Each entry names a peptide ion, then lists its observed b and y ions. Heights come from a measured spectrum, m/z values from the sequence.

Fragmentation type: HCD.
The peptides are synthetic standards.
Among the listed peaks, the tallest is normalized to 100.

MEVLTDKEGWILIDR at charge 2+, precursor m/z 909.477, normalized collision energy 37
175.12; 35 (y1)
261.09; 100 (b2)
290.15; 8 (y2)
360.16; 45 (b3)
403.23; 8 (y3)
473.24; 2 (b4)
516.31; 13 (y4)
565.32; 4 (y9 2+)
629.40; 12 (y5)
673.36; 2 (y11 2+)
729.90; 5 (y12 2+)
815.48; 6 (y6)
872.50; 40 (y7)
1001.54; 34 (y8)
1129.64; 30 (y9)
1244.66; 21 (y10)
1345.71; 28 (y11)
1458.80; 10 (y12)
1557.86; 4 (y13)

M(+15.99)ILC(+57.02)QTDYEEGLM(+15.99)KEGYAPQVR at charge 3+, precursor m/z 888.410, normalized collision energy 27
175.12; 21 (y1)
261.13; 99 (b2)
374.21; 90 (b3)
499.30; 26 (y4)
534.24; 14 (b4)
570.34; 14 (y5)
662.30; 16 (b5)
682.85; 20 (y12 2+)
790.42; 38 (y7)
811.90; 11 (y14 2+)
893.43; 18 (y15 2+)
919.46; 36 (y8)
950.94; 27 (y16 2+)
1001.46; 56 (y17 2+)
1065.49; 64 (y18 2+)
1145.51; 100 (y19 2+)
1202.05; 97 (y20 2+)

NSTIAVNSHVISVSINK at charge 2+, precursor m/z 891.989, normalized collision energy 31
261.16; 77 (y2)
303.13; 35 (b3)
461.27; 78 (y4)
684.39; 38 (y13 2+)
740.93; 59 (y14 2+)
760.46; 56 (y7)
924.45; 40 (b9)
1023.52; 44 (b10)
1083.62; 38 (y10)
1197.66; 100 (y11)
1296.73; 47 (y12)
1367.76; 88 (y13)